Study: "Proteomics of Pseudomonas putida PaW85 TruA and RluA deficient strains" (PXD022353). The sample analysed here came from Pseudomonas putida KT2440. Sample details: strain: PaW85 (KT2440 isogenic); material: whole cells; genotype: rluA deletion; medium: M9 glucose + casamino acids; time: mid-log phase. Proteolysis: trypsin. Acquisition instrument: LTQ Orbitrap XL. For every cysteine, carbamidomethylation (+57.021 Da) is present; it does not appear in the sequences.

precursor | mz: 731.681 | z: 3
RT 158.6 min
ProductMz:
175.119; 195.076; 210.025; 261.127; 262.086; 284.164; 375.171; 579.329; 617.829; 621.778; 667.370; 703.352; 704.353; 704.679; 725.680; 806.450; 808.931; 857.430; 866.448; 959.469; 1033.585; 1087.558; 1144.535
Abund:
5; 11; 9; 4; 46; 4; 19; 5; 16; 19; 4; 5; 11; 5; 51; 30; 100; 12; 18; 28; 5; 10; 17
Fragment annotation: y1 +R = 175.119; y11(2+) = 617.829; y12(2+) +V = 667.370; y14(2+) +PW = 808.931; y15(2+) +D = 866.448; y17(2+) +GE = 959.469; y15-18(2+) = 857.430; precursor-18(3+) = 725.680
Proposed sequence: QM[Oxidation]GEDPWVAITARYPEGTR [0.90]
Theoretical neutral mass: 2192.0321 Da; Explained intensity: 54%; Bonds covered: 6 of 18; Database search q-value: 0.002; Source protein: 30S ribosomal protein S1 (rpsA, Q88M03); Position in protein: 279-297; Taxon: Pseudomonas putida; Stretches of unproven order: Q1-M2, G3-E4, P6-W7, A9-T18